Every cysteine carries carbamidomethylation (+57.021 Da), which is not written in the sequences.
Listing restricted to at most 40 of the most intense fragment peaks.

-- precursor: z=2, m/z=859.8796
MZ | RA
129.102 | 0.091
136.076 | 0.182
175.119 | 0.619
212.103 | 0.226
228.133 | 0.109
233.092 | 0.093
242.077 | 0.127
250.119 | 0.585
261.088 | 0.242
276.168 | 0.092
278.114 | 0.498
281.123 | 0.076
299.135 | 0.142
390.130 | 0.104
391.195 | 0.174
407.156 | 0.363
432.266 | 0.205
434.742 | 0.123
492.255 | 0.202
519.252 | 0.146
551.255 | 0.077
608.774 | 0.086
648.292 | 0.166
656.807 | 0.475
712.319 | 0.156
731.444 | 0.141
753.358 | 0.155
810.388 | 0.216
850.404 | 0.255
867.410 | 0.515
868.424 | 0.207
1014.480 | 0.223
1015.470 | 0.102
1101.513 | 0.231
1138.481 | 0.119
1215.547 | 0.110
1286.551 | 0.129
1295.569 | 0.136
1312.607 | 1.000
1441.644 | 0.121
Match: NYEPNSFGGPHQTDR
Probability: 0.99
Formula: C73H103N23O26 | Precursor error: +0.1 ppm | Bond coverage: 11 of 14 | Observed mass: 1717.745 Da | Order not fixed by the main ion series: N1-Y2, P10-H11, T13-D14
What each peak is:
175.119  y1 +R
391.195  y3 +TD
519.252  y4 +Q
753.358  y6 +PH
810.388  y7 +G
867.410  y8 +G
1014.480  y9 +F
1101.513  y10 +S
551.255  y10 2+
1215.547  y11 +N
1312.607  y12 +P
656.807  y12 2+
1441.644  y13 +E
278.114  b2 +NY
407.156  b3 +E
1295.569  y12-NH3
648.292  y12-NH3 2+
712.319  y13-H2O 2+
261.088  b2-NH3
390.130  b3-NH3
250.119  a2
212.103  int PN
281.123  int PNS-H2O
299.135  int PNS
136.076  immonium Y

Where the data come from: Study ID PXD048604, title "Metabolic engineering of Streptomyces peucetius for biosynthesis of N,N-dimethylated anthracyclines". Sampled organism(s): Streptomyces peucetius subsp. caesius. Proteolysis: trypsin. Instrument = Q Exactive HF; fragmentation = HCD.